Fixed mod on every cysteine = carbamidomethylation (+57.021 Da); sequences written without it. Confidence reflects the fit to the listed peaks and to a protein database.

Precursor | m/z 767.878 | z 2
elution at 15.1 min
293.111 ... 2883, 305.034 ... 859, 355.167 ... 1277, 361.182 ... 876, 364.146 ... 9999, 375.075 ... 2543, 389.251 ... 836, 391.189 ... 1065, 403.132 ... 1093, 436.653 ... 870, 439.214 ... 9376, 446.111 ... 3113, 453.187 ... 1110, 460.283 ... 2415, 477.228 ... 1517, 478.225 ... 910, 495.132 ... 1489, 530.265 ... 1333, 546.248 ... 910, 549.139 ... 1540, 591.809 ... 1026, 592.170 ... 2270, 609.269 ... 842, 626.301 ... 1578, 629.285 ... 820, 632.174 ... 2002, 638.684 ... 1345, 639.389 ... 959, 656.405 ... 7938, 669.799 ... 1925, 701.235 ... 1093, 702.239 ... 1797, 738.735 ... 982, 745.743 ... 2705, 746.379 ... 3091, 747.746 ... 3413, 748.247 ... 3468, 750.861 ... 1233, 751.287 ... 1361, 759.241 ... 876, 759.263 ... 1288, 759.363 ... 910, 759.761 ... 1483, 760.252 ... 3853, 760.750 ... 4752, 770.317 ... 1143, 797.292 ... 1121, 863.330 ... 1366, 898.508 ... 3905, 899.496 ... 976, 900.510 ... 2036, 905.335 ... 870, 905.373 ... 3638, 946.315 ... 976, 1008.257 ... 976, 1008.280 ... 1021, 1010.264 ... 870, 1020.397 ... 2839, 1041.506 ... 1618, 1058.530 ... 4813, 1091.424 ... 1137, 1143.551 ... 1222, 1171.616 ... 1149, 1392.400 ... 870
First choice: YEAICNQPVAAK(+43.01)K
Estimated confidence: high
Runners-up: YEAICNQPVAAKK(+43.01) (very low)
Monoisotopic mass: 1533.7610 Da
Intensity explained: 30%
Bond coverage: 7 of 12
Fragment matches, taking the likeliest candidate: 364.15 b3; 656.41 y6; 1058.53 y9; 898.51 y8; 293.11 b2; 460.28 y4; 1041.51 y9-NH3; 477.23 b4; 1171.62 y10; 639.39 y6-NH3; 759.36 p-NH3^2; 389.25 y3

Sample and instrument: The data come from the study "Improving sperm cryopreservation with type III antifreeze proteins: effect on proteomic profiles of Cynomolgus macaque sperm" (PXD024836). Sample details: organism: Macaca fascicularis; material: sperm. Proteins were cut into peptides with trypsin. MS/MS acquired on timsTOF Pro.